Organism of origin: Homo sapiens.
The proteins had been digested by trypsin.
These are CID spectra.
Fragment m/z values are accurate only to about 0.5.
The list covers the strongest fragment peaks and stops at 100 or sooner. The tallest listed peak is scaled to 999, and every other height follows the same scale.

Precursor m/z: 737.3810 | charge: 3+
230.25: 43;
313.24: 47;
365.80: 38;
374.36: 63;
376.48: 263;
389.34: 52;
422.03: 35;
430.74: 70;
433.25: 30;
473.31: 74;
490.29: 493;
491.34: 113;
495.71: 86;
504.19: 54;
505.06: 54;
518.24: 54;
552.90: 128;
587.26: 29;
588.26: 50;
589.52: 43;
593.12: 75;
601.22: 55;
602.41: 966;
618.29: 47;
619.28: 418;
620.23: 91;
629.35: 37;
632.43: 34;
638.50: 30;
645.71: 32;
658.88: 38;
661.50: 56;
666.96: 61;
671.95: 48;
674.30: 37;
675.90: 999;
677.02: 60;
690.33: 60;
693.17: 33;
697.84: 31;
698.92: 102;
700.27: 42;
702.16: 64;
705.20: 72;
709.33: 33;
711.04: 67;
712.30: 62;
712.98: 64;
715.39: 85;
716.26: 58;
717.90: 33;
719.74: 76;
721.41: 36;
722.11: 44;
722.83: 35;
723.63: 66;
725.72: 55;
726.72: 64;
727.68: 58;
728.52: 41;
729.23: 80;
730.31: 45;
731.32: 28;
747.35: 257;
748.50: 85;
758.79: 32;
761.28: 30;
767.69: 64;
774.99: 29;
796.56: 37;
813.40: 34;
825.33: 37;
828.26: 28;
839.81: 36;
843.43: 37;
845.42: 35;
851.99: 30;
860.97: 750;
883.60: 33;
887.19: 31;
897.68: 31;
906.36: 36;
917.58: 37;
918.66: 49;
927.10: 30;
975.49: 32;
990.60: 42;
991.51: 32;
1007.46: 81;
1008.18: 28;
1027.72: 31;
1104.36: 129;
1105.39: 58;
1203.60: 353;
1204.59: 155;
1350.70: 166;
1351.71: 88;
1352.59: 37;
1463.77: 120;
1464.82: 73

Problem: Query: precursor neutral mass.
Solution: 2209.121 Da; that is (m/z − 1.00728) times 3.

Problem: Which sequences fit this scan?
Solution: [+229.1629]-LDESGEDEVFLQENK[+229.1629]
Reliability: 0.99

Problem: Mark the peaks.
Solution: 675.90 y9++ or b10++ | 602.41 b9++ | 860.97 b13++ | 490.29 y2 | 619.28 y3 | 1203.60 b9 | 376.48 y1 | 747.35 y4 | 1350.70 y9 or b10 | 1204.59 b9 isotope | 1104.36 b8 | 552.90 b8++ | 1463.77 b11 | 491.34 y2 isotope | 620.23 y3 isotope | 748.50 y4 isotope | 1007.46 y6 | 1464.82 b11 isotope | 1105.39 b8 isotope | 618.29 y8++ | 674.30 b4 | 975.49 b7 | 587.26 b3